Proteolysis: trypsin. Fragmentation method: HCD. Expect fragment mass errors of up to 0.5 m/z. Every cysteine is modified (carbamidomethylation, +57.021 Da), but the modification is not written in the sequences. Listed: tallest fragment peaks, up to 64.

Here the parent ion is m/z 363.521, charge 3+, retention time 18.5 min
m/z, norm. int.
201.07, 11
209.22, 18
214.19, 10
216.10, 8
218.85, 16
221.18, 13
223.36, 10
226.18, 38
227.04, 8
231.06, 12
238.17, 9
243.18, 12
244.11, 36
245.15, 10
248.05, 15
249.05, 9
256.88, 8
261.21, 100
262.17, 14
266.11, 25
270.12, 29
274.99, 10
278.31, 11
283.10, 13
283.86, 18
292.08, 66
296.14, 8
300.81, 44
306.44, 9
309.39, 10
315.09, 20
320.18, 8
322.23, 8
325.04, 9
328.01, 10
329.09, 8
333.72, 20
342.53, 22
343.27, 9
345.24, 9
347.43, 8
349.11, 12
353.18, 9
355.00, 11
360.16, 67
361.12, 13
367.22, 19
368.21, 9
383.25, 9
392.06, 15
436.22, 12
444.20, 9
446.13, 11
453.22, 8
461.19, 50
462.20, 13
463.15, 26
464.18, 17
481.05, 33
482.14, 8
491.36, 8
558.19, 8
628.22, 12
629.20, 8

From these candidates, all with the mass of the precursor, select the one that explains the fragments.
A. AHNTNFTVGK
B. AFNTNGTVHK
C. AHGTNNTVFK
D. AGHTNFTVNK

D, i.e. AGHTNFTVNK.

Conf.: almost certain, 99%
Explained peaks: 261.21 [y2+], 266.11 [b3+], 360.16 [y3+], 361.12 [y3+ 13C], 367.22 [b4+], 461.19 [y4+], 462.20 [y4+ 13C], 481.05 [y8++ or b5+], 628.22 [b6+]